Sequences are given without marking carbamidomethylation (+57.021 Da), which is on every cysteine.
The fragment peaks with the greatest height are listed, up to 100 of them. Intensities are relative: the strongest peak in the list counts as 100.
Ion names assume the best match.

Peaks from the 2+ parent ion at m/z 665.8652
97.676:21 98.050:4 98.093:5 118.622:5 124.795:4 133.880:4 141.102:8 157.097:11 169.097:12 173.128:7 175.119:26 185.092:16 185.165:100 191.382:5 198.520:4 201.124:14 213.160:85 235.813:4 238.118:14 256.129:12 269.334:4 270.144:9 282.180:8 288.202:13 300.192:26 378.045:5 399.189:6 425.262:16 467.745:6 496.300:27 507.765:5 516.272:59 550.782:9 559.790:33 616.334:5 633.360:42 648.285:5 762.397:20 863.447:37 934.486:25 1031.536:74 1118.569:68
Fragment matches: 175.119 y1+ +R; 288.202 y2+ +L; 425.262 y3+ +H; 496.300 y4+ +A; 633.360 y5+ +H; 762.397 y6+ +E; 863.447 y7+ +T; 934.486 y8+ +A; 467.745 y8++; 1031.536 y9+ +P; 516.272 y9++; 1118.569 y10+ +S; 559.790 y10++; 616.334 y11++ +L; 213.160 b2+ +VL; 300.192 b3+ +S; 507.765 y9-NH3++; 550.782 y10-H2O++; 282.180 b3-H2O+; 185.165 a2+; 141.102 int. PA-CO; 157.097 int. SP-CO; 169.097 int. PA; 173.128 int. LS-CO; 185.092 int. SP; 201.124 int. LS; 238.118 int. SPA-H2O; 256.129 int. SPA; 270.144 int. PAT; 399.189 int. PATE
Interpretation: VLSPATEHAHLR
Conf.: 99%
Modifications: none
Molecular formula: C58H95N19O17
Theoretical neutral mass: 1329.7153 Da
Precursor mass error: +0.4 ppm
Protein: Uncharacterized protein (LtaPh_3317300, A0A640KWM2)
Observed mass: 1329.716 Da

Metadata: Species listed for the study: Leishmania tarentolae and Trypanosoma cruzi cruzi. Proteins were proteolysed with trypsin. Fragmentation: HCD; instrument: Q Exactive.